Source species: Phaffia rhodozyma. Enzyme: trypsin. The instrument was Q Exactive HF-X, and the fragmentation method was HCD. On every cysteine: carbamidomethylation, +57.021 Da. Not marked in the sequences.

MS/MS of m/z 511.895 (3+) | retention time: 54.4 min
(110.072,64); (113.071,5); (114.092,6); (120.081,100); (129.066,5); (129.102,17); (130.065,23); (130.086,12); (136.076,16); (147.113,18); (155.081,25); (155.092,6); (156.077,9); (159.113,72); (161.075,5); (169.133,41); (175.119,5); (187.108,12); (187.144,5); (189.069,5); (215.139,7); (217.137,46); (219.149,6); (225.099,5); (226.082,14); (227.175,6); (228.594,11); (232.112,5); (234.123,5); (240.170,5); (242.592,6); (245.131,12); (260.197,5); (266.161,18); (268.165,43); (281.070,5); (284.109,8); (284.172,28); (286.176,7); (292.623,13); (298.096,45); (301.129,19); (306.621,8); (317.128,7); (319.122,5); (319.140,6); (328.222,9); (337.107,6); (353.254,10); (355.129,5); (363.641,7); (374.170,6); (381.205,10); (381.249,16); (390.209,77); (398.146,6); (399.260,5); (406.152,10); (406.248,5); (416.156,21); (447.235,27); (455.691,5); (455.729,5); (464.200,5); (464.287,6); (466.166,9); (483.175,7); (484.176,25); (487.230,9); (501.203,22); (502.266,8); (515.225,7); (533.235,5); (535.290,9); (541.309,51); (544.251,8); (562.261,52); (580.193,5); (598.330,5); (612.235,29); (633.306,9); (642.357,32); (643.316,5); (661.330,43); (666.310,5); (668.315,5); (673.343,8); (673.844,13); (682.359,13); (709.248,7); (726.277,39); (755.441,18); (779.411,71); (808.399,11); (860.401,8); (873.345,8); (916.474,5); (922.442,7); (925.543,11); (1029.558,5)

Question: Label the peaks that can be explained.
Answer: 147.113: y1, 284.172: y2, 447.235: y3, 562.261: y4, 661.330: y5, 808.399: y6, 922.442: y7, 298.096: b2, 484.176: b3, 242.592: b3++, 612.235: b4, 306.621: b4++, 726.277: b5, 363.641: b5++, 873.345: b6, 129.102: y1-H2O, 130.086: y1-NH3, 266.161: y2-H2O, 544.251: y4-H2O, 643.316: y5-H2O, 466.166: b3-H2O, 709.248: b5-NH3, 355.129: b5-NH3++, 416.156: internal DYH, 515.225: internal VDYH, 110.072: imm. H, 120.081: imm. F, 136.076: imm. Y

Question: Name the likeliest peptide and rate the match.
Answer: HCWQNFVDYHK
Confidence in the match: 99%
Also possible: n/a
Looks chimeric with: LMPFEKMK (2+), giving 245.131: b2, 406.248: y3, 535.290: y4, 682.359: y5, 779.411: y6